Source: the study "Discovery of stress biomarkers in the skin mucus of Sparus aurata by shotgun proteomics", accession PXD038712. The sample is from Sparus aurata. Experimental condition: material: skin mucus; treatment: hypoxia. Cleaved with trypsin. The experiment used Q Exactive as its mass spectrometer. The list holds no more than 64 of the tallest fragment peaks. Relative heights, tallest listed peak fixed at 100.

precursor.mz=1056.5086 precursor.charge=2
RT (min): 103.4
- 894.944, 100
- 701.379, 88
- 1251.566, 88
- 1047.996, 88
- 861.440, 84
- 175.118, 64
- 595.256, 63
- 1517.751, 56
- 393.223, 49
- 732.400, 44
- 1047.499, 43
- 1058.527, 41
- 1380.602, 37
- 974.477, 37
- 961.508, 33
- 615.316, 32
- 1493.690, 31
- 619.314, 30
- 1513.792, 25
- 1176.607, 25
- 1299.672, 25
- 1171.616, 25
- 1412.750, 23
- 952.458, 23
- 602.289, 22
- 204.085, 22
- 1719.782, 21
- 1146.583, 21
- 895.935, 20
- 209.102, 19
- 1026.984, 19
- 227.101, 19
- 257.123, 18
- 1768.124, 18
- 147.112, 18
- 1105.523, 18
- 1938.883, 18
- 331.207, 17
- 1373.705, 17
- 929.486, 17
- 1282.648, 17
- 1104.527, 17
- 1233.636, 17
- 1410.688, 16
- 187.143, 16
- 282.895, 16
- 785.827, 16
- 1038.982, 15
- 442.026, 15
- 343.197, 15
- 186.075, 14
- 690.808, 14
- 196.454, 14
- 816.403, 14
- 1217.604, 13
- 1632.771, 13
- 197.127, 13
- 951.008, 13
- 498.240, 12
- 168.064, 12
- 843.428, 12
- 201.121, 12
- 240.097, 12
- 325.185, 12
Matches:
1) AHDRDGSGVIGADELPEAFR - 0.99
Mods: none
Chemical formula: C89H138N28O32
Mass error: -0.3 ppm
Bonds covered: 13 of 19
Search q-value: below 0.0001
Taxon: Sparus aurata
Order not fixed by the main ion series: A1-H2, G6-S7, G8-V9, A12-D13, P16-E17, A18-F19
Interpreted peaks: 175.12 = y1; 209.10 = b2; 227.10 = int(PE); 393.22 = y3; 595.26 = b5; 602.29 = y5-NH3; 619.31 = y5; 690.81 = b14(2+); 732.40 = y6; 843.43 = y7-H2O; 861.44 = y7; 894.94 = y17(2+); 952.46 = y18(2+); 1047.50 = y9; 1048.00 = precursor-NH3(2+); 1104.53 = y10; 1105.52 = y10 13C; 1217.60 = y11; 1251.57 = b13; 1373.71 = y13; 1380.60 = b14; 1493.69 = b15; 1517.75 = y15; 1632.77 = y16; 1719.78 = b17